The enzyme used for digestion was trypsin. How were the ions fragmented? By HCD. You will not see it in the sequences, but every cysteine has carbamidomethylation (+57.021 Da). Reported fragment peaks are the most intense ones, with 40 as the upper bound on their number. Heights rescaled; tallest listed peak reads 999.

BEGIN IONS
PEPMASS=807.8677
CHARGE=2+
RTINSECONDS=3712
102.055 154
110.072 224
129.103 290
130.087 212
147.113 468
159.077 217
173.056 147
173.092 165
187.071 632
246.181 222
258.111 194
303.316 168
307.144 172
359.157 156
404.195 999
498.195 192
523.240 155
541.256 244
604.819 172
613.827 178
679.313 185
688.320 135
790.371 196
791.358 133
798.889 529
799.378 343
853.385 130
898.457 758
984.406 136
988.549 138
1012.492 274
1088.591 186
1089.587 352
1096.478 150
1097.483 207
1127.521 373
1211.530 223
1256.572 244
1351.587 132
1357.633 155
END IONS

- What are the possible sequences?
  * GEATEDNPLFHPCK (prob. 0.99)

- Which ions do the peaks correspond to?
  y3 = 404.195, y7 = 898.457, b2 = 187.071, y1 = 147.113, y9 = 1127.521, y1-H2O = 129.103, y8 = 1012.492, y10 = 1256.572, y4 = 541.256, imm(H) = 110.072, b11 = 1211.530, a2 = 159.077, y1-NH3 = 130.087, b3 = 258.111, y11²⁺ = 679.313, y2 = 307.144, int. AT = 173.092, b4 = 359.157, y11 = 1357.633, y4-H2O = 523.240, imm(E) = 102.055, y5 = 688.320

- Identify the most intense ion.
  Identity of m/z 404.195: y3 - the last 3 residues (PCK), charge 1+.

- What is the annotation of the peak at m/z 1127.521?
  m/z 1127.521 = y9; the last 9 residues (DNPLFHPCK), charge 1+.